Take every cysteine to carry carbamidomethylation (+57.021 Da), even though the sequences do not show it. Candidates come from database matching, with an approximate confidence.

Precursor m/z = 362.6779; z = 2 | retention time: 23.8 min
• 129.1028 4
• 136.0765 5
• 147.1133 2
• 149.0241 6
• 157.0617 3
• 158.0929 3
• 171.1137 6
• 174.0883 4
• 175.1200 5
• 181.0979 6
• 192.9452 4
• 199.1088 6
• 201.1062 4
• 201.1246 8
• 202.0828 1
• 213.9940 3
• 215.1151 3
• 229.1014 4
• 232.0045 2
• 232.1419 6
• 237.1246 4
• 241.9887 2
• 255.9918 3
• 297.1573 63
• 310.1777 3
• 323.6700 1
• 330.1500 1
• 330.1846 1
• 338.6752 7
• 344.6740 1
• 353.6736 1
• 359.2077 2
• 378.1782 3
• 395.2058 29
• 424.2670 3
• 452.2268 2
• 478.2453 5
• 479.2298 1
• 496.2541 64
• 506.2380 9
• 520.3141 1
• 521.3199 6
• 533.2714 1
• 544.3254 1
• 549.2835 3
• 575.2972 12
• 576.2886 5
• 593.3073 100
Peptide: MPTYGR
Confidence in the match: confident
Alternative assignments: -
Mass error: +5.3 ppm
Matched intensity: 78%
Source protein: Chitotriosidase-1 (CHIT1, Q13231)
Measured neutral mass: 723.341 Da
Order not shown by the fragments: none
Annotated peaks: y1 at 175.1200; y2 at 232.1419; y3 at 395.2058; y4 at 496.2541; y5 at 593.3073; y5^2 at 297.1573; b2 at 229.1014; b3 at 330.1500; y1-NH3 at 158.0929; y2-NH3 at 215.1151; y3-NH3 at 378.1782; y4-H2O at 478.2453; y4-NH3 at 479.2298; y5-H2O at 575.2972; a2 at 201.1062; prec-H2O^2 at 353.6736; int. PT-CO at 171.1137; int. PT-H2O at 181.0979; int. PT at 199.1088; Imm-Y at 136.0765

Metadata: Taxon: Homo sapiens. The method of fragmentation was HCD.